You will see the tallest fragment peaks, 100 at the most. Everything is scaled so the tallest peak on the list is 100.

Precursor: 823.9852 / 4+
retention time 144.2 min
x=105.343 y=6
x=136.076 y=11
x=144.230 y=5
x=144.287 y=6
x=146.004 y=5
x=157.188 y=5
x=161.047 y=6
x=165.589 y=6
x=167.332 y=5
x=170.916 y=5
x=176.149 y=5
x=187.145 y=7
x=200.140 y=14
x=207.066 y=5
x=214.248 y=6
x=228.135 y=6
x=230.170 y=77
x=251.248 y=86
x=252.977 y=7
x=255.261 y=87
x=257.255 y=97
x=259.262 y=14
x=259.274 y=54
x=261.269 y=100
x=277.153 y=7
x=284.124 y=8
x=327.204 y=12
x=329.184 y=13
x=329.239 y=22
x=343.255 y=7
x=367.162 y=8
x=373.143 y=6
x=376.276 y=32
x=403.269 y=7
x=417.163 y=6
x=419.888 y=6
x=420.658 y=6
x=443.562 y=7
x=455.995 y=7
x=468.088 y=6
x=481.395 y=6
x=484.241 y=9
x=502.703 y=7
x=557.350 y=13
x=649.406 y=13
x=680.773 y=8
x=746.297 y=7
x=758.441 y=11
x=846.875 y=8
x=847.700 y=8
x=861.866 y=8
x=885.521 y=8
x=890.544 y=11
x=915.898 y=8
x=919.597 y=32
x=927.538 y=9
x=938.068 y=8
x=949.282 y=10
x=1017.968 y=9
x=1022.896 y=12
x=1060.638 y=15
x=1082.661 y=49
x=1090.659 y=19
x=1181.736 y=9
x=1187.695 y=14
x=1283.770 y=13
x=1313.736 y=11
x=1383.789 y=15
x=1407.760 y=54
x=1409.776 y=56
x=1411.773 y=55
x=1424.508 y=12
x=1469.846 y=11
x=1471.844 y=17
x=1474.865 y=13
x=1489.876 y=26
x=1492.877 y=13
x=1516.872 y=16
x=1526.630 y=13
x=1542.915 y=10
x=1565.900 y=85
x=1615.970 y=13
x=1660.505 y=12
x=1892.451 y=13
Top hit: [TMT6plex]-GK[TMT6plex]EDSLVTLNLVPGETVYGEK[TMT6plex]K[TMT6plex] 90%
PTMs: a TMT 6/10/11-plex tag on the N-terminus, a TMT 6/10/11-plex tag on K2, a TMT 6/10/11-plex tag on K21 and a TMT 6/10/11-plex tag on K22 | Chemical formula: C137[13C]16H254N30[15N]4O44 | Calculated monoisotopic mass: 3291.9101 Da | Mass error: +0.5 ppm | Explained intensity: 21% | Protein: rRNA 2'-O-methyltransferase fibrillarin (MGAL_10B073723, A0A8B6ENU1) | Position in protein: 96-117 | Organism: Mytilus galloprovincialis | Neutral mass: 3291.912 Da
Interpreted peaks: 136.076: immonium Y, 230.170: whole tag, 376.276: y1, 758.441: b10^2, 919.597: y4, 1082.661: y5, 1181.736: y6, 1187.695: b7, 1565.900: y10

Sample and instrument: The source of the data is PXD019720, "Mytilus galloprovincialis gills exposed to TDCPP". Sample from Mytilus galloprovincialis. Mediterranean mussels were exposed for 7 and 28 days to seawater (control), an acetone solvent control, or 10 µg/L of the flame retardant TDCPP, and their gill proteomes were compared. Gill protein pools from the six treatments were labelled with TMT 6-plex, with one pool per treatment in each of three multiplexed experiments. Each experiment was split into eight high-pH reversed-phase fractions. Sample details: run type: fraction series; material: gills; mixed conditions: control, solvent control (acetone) and TDCPP 10 µg/L at 7 and 28 days; extract: high pH reversed-phase peptide fraction; fraction: fraction 6. Protease used: trypsin. The spectra were recorded on LTQ Orbitrap Elite.